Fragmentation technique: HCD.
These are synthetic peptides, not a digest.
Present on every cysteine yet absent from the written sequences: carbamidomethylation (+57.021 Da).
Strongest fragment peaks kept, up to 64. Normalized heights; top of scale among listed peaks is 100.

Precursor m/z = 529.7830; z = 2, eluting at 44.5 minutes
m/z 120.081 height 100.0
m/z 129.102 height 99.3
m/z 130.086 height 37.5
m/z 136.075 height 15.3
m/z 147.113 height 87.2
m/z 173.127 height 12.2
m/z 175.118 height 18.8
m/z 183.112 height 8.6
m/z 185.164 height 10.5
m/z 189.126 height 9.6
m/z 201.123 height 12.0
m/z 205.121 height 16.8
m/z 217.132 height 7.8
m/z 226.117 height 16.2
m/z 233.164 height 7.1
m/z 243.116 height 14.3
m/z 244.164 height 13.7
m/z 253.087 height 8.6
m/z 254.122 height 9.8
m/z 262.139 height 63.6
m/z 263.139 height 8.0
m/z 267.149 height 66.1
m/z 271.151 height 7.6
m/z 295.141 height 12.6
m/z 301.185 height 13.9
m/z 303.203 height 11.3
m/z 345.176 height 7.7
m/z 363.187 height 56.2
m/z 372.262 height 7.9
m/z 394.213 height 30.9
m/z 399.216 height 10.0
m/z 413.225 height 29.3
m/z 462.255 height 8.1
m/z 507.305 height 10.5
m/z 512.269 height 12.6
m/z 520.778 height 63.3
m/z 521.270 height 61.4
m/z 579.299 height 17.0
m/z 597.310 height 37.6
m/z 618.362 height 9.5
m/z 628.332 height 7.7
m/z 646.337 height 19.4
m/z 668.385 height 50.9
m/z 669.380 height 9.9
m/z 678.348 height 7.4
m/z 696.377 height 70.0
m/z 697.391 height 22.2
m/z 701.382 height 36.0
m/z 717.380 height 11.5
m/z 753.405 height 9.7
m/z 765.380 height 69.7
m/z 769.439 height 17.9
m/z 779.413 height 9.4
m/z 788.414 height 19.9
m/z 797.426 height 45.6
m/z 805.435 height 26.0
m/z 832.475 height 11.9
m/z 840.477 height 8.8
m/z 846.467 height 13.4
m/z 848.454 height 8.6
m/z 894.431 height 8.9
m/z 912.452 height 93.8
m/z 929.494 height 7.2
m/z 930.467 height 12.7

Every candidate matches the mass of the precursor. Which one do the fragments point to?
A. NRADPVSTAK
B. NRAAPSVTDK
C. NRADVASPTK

Answer: B

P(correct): 0.99
Ion assignments: 129.102 y1-H2O+ | 130.086 y1-NH3+ | 147.113 y1+ | 173.127 internal VT-CO | 183.112 internal VT-H2O | 201.123 internal VT | 254.122 b2-NH3+ | 262.139 y2+ | 271.151 b2+ | 345.176 y3-H2O+ | 363.187 y3+ | 399.216 b8++ | 413.225 b4+ | 462.255 y4+ | 520.778 parent-H2O++ | 521.270 parent-NH3++ | 579.299 b6-H2O+ | 597.310 b6+ | 628.332 y6-H2O+ | 646.337 y6+ | 668.385 a7+ | 696.377 b7+ | 717.380 y7+ | 779.413 b8-H2O+ | 788.414 y8+ | 797.426 b8+ | 912.452 b9+